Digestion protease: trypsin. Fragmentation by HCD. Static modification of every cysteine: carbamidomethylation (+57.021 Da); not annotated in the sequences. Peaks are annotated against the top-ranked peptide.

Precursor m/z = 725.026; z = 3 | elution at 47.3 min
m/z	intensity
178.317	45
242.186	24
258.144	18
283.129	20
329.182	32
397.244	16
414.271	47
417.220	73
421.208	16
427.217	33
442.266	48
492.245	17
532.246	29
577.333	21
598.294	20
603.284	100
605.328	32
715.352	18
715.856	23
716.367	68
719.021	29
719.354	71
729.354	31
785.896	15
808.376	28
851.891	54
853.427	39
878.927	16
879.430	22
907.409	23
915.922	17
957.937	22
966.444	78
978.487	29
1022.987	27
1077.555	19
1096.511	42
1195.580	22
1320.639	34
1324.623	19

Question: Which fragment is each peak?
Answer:
242.186,b_2
417.220,y_4
427.217,y_8^2
532.246,y_5
598.294,y_11^2
603.284,y_6
716.367,y_7
719.021,p-H2O^3
719.354,p-NH3^3
729.354,b_12^2
785.896,b_13^2
808.376,y_14^2
851.891,y_15^2
853.427,y_8
878.927,b_15^2
879.430,b_15^2+i
907.409,y_16-NH3^2
915.922,y_16^2
957.937,y_17-NH3^2
966.444,y_17^2
978.487,b_8
1022.987,y_18^2
1077.555,b_9
1096.511,y_10
1195.580,y_11
1320.639,b_11
1324.623,y_12

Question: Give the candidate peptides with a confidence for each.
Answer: KLTQSYQEVQDHLADGANR
Confidence: 99%

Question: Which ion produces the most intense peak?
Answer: mz=603.284; ion=y_6; description=the last 6 residues (ADGANR), charge 1+